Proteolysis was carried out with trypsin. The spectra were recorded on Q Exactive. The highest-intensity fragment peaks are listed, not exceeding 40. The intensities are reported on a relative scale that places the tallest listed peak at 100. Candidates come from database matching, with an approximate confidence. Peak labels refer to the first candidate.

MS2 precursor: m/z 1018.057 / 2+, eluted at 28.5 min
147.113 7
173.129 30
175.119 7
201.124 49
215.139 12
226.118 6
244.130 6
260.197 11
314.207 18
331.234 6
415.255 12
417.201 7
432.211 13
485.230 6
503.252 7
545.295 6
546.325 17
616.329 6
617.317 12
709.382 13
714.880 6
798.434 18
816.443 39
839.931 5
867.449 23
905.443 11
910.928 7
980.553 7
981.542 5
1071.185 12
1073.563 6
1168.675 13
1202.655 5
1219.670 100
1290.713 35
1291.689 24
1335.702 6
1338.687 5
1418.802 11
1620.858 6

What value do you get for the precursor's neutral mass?
Take the m/z, subtract 1.00728, multiply what remains by 2, and you get 2034.099 Da.

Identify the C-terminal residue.
It is lysine (K).

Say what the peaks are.
y1 147.113, y2 260.197, y3 331.234, y5 546.325, y6 709.382, y8 867.449, y9 980.553, y12 1219.670, y13 1290.713, y14 1418.802, y16 1620.858, b2 201.124, b3 314.207, b4 415.255, b6 617.317, b8 816.443, b12 1168.675, y12-NH3 1202.655, b8-H2O 798.434, a2 173.129, int IT 215.139, int DK 244.130, int ITSD 417.201, int TSDK 432.211

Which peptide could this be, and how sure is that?
TVITSDKAPAAIGTYSQAIK
Assignment confidence: 99%